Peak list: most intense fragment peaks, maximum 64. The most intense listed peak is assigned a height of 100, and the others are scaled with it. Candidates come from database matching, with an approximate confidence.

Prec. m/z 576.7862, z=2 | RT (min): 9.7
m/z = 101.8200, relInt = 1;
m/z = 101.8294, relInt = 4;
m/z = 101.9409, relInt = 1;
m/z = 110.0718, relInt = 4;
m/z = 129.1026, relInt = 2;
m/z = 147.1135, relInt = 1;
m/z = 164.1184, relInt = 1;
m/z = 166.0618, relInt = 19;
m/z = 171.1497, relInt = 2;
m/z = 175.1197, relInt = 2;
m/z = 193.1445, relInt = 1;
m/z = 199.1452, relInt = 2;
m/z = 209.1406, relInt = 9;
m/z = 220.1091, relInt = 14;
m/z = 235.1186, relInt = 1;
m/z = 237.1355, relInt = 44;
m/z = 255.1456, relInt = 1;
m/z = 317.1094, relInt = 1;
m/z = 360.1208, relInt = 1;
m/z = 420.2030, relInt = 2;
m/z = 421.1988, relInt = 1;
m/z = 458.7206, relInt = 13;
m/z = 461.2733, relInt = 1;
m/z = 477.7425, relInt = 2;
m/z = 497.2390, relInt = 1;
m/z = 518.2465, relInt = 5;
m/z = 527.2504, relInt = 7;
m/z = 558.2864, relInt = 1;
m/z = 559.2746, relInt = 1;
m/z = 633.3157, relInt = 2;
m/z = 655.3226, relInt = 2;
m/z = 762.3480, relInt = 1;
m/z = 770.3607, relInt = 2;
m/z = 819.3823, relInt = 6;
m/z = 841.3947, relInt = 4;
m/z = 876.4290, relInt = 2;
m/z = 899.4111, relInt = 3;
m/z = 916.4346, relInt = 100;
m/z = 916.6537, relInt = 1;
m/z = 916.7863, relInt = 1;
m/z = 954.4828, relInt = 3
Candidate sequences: {"VHPGENVGMGR": 0.99}
Formula: C47H77N17O15S; Calculated monoisotopic mass: 1151.5506 Da; Explained intensity: 73%; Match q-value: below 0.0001; Organism: Nitratidesulfovibrio vulgaris; Precursor neutral mass: 1151.558 Da; Stretches of unproven order: G4-E5, N6-V7, G8-G10
Fragment assignments:
y9: 916.4346
b2: 237.1355
y9^2+: 458.7206
a2: 209.1406
y10^2+: 527.2504
y8: 819.3823
y10-H2O^2+: 518.2465
H immonium: 110.0718
y9-NH3: 899.4111
y6: 633.3157
y4: 420.2030
y1: 175.1197
internal-HP: 235.1186
internal-PGENV: 497.2390

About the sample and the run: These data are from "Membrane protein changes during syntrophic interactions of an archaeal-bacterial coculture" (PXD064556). The study's record names Nitratidesulfovibrio vulgaris str. Hildenborough and Methanococcus maripaludis S2. Recorded for this sample: material: whole cells; medium: CCMA medium, anaerobic, 37 °C; time: stationary phase. Digestion of the proteins employed trypsin. Instrument: Orbitrap Exploris 480; fragmentation: HCD.